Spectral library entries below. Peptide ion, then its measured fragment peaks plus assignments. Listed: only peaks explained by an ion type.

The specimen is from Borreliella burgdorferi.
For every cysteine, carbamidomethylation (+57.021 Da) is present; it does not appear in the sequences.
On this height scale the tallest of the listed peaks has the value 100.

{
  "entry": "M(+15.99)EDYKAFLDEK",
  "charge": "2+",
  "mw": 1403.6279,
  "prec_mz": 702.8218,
  "mass": [102.055, 120.081, 129.102, 130.086, 136.076, 147.113, 191.118, 201.124, 213.087, 219.113, 229.118, 245.077, 249.091, 258.145, 259.075, 276.156, 277.086, 292.166, 328.115, 391.184, 392.114, 478.232, 504.268, 527.184, 555.177, 651.338, 670.825, 690.313, 722.376, 736.302, 754.311, 850.471, 901.377, 1013.535, 1065.493, 1128.562, 1129.502],
  "rel_int": [12, 10, 100, 33, 33, 47, 5, 6, 13, 7, 6, 7, 18, 76, 10, 45, 20, 11, 23, 24, 39, 6, 14, 8, 8, 25, 14, 13, 54, 5, 8, 23, 6, 22, 9, 28, 7],
  "annotation": ["imm E", "imm F", "y(1)-H2O+", "y(1)-NH3+", "imm Y", "y(1)+", "internal AF-CO", "internal LD-CO", "b(2)-CH4SO+", "internal AF", "internal LD", "internal ED", "a(2)+", "y(2)-H2O+", "b(2)-H2O+", "y(2)+", "b(2)+", "internal YK", "b(3)-CH4SO+", "y(3)+", "b(3)+", "internal DYKA", "y(4)+", "a(4)+", "b(4)+", "y(5)+", "precursor-CH4SO++", "b(6)-CH4SO+", "y(6)+", "b(6)-H2O+", "b(6)+", "y(7)+", "b(7)+", "y(8)+", "b(9)-CH4SO+", "y(9)+", "b(9)+"]
}
Conf.: secure

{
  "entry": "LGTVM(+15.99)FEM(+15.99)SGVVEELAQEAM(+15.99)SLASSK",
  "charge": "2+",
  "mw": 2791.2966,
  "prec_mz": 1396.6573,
  "mass": [129.103, 234.145, 258.149, 295.112, 321.177, 392.214, 424.154, 454.266, 500.253, 505.299, 518.267, 592.332, 647.323, 675.369, 739.366, 746.403, 776.370, 794.376, 810.404, 875.446, 877.418, 939.449, 1003.513, 1050.477, 1067.504, 1074.545, 1120.534, 1138.540, 1156.542, 1166.523, 1184.533, 1187.631, 1251.629, 1283.607, 1364.644, 1380.669, 1445.707, 1491.693, 1509.713, 1544.784, 1590.774, 1591.754, 1608.780, 1700.864, 1707.849, 1764.865, 1787.906, 1851.898, 1934.930],
  "rel_int": [12, 20, 10, 12, 49, 51, 31, 16, 15, 13, 18, 37, 22, 17, 26, 15, 18, 17, 47, 21, 14, 62, 17, 15, 52, 28, 19, 100, 14, 24, 26, 17, 44, 27, 16, 28, 40, 14, 99, 44, 16, 14, 89, 26, 13, 30, 23, 33, 22],
  "annotation": ["y(1)-H2O+", "y(2)+", "internal GTV", "internal M(+15.99)F", "y(3)+", "y(4)+", "internal M(+15.99)FE", "b(5)-CH4SO+", "b(5)-H2O+", "y(5)+", "b(5)+", "y(6)+", "b(6)-H2O+", "y(7)-CH4SO+", "y(7)+", "y(8)-CH4SO+", "b(7)-H2O+", "b(7)+", "y(8)+", "y(9)-CH4SO+", "b(8)-CH4SO+", "y(9)+", "y(10)-CH4SO+", "y(10)-NH3+", "y(10)+", "y(11)-CH4SO+", "y(11)-H2O+", "y(11)+", "a(11)+", "b(11)-H2O+", "b(11)+", "y(12)-CH4SO+", "y(12)+", "b(12)+", "precursor-CH4SO++", "y(13)+", "y(14)-CH4SO+", "y(14)-H2O+", "y(14)+", "y(15)-CH4SO+", "y(15)-H2O+", "y(15)-NH3+", "y(15)+", "y(17)-CH4SO+", "y(16)+", "y(17)+", "y(18)-CH4SO+", "y(18)+", "y(19)-CH4SO+"]
}
Conf.: secure